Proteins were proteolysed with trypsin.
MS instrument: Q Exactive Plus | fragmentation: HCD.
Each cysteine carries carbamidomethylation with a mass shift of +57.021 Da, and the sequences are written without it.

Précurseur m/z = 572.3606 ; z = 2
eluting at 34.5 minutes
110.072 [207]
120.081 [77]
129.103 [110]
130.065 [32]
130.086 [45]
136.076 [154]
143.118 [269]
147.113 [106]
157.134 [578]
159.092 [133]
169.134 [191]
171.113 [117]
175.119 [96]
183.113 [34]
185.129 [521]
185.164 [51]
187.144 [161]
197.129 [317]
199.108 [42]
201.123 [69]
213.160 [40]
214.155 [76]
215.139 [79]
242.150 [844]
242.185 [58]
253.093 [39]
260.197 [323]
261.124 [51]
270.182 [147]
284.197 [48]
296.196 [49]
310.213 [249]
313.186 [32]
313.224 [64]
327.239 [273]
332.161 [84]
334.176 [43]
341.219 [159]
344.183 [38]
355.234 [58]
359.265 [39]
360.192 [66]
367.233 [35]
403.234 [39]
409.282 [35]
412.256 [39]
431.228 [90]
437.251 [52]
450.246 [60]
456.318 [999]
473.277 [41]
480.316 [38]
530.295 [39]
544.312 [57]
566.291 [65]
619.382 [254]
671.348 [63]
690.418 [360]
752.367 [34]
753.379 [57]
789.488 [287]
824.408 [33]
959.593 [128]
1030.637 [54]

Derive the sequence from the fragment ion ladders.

The 2+ precursor at m/z 572.3606 corresponds to a neutral mass of 1142.707 Da.

y series, read from the C-terminus, beginning at water plus a proton (19.018):
y1 147.113: +128.095 = K
y2 260.197: +113.084 = L/I
y3 359.265: +99.068 = V
y4 456.318: +97.053 = P
y5 619.382: +163.064 = Y
y6 690.418: +71.036 = A
y7 789.488: +99.070 = V
y9 959.593: +170.105 = perhaps A + V, or G + L/I (order unknown)
y10 1030.637: +71.044 = A
Last y ion to whole peptide (MH+): 113.08 = L/I

b ions read from the N-terminal end; the starting point is a proton (1.007):
b2 185.129: +184.122 = perhaps A + L/I (order unknown)
b3 242.150: +57.021 = G
b4 355.234: +113.084 = L/I

This spectrum was matched to LAGLVAYPVLK, which has a computed mass of 1142.706 Da. The masses do not tell L from I, so that choice is not read from the ladders.

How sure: near certain, 99%
Matched peaks:
y1-H2O+ 129.10
y1-NH3+ 130.09
imm Y 136.08
int. GL-CO 143.12
y1+ 147.11
a2+ 157.13
int. PV-CO 169.13
int. GL 171.11
b2+ 185.13
int. LV-CO 185.16
int. PV 197.13
int. LV 213.16
a3+ 214.16
b3+ 242.15
y2-H2O+ 242.19
y2+ 260.20
int. YP 261.12
int. GLV 270.18
int. LVA 284.20
int. PVL 310.21
a4+ 327.24
int. AYP 332.16
int. VAY 334.18
int. AGLV 341.22
b4+ 355.23
y3+ 359.27
int. YPV 360.19
int. VAYP 431.23
y4+ 456.32
int. YPVL 473.28
y5+ 619.38
y6+ 690.42
y7+ 789.49
y9+ 959.59
y10+ 1030.64